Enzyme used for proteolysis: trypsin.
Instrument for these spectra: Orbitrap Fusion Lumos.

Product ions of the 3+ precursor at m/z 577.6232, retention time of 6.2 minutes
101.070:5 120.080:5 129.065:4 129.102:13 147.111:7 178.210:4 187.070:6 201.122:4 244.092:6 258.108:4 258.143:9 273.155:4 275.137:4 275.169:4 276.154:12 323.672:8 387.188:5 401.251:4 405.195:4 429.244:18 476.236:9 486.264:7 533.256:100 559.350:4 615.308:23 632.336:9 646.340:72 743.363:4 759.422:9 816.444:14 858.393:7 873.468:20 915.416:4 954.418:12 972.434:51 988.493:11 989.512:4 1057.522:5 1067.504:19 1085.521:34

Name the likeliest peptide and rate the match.
  KGSGVGEQDGGLIGAEEK 99%

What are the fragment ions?
533.26 = y5+, 646.34 = y6+, 972.43 = b11+, 1085.52 = b12+, 615.31 = b7+, 873.47 = y9+, 1067.50 = b12-H2O+, 429.24 = b5+, 816.44 = y8+, 129.10 = y1-H2O+, 276.15 = y2+, 954.42 = b11-H2O+, 988.49 = y10+, 258.14 = y2-H2O+, 759.42 = y7+, 476.24 = y4+, 323.67 = y6++, 147.11 = y1+, 486.26 = b6+, 858.39 = b9+, 187.07 = int GE, 244.09 = int QD, 387.19 = y3-H2O+, 101.07 = Imm-Q, 1057.52 = a12+, 743.36 = b8+, 401.25 = a5+, 405.20 = y3+, 129.07 = int GA, 273.16 = b3+, 915.42 = b10+, 258.11 = int EQ